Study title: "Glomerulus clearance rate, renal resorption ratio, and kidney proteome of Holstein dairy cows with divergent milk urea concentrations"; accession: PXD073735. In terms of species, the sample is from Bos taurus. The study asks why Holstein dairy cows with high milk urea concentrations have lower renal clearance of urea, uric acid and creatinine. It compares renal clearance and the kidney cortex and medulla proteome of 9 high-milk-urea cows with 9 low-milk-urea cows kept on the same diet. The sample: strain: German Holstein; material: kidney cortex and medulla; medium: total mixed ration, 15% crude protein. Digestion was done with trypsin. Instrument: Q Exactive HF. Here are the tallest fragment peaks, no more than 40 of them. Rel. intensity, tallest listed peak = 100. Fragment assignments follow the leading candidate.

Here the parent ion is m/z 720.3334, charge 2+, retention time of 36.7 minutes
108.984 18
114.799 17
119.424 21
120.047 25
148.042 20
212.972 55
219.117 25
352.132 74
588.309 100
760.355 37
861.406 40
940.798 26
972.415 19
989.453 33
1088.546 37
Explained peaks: b(3) (352.132); y(6) (588.309); y(8) (760.355); y(9) (861.406); y(10) (989.453); y(11) (1088.546)
Putative peptide: GFM(ox)VQTGDPTGTGR
Conf.: probable
Molecular formula: C59H94N18O22S
Matched intensity: 59%
Backbone bonds with an ion: 5 of 13
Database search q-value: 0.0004
From protein: Peptidyl-prolyl cis-trans isomerase (PPIL3, E1B9G4)
Protein's organism: Bos taurus
Observed mass: 1438.652 Da